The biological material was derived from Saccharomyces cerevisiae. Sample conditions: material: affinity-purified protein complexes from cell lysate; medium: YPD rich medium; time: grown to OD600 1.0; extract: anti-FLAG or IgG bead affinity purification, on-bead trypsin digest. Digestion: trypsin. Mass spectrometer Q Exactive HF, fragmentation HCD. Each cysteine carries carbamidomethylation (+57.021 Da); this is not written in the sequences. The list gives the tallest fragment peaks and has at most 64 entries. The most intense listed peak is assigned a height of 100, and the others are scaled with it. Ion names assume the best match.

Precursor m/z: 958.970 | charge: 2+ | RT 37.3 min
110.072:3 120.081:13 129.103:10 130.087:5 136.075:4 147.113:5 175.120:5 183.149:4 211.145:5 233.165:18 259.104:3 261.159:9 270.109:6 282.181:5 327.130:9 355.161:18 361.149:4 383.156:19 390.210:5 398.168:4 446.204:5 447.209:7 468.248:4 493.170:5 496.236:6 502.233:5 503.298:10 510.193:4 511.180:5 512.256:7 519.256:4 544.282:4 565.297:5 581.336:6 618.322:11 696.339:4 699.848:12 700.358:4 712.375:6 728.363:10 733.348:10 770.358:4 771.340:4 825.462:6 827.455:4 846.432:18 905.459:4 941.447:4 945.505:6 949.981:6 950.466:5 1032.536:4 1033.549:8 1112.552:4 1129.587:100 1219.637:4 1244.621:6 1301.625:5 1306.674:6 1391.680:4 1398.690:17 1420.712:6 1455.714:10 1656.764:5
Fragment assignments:
m/z 175.120: y_1 +R
m/z 390.210: y_3 +SQ
m/z 503.298: y_4 +L
m/z 618.322: y_5 +D
m/z 733.348: y_6 +D
m/z 846.432: y_7 +L
m/z 945.505: y_8 +V
m/z 1032.536: y_9 +S
m/z 1129.587: y_10 +P
m/z 565.297: y_10 2+
m/z 1244.621: y_11 +D
m/z 1301.625: y_12 +G
m/z 1398.690: y_13 +P
m/z 699.848: y_13 2+
m/z 1455.714: y_14 +G
m/z 728.363: y_14 2+
m/z 1656.764: y_16 +SN
m/z 261.159: b_2 +FI
m/z 519.256: b_5 +SNG
m/z 1112.552: y_10-NH3
m/z 502.233: b_5-NH3
m/z 770.358: b_8-H2O
m/z 771.340: b_8-NH3
m/z 233.165: a_2
m/z 949.981: precursor-H2O 2+
m/z 950.466: precursor-NH3 2+
m/z 259.104: int SNG
m/z 270.109: int PGD
m/z 327.130: int GPGD
m/z 120.081: imm(F)
Rank 1: FISNGPGDPSVLDDLSQR
P(correct): 99%
Alternative assignments: none in contention
PTMs: none | Monoisotopic mass: 1915.9276 Da | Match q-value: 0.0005 | Precursor neutral mass: 1915.925 Da | Specificity: one end was not made by the enzyme | Order taken from the database: F1-I2, S3-N4, S16-Q17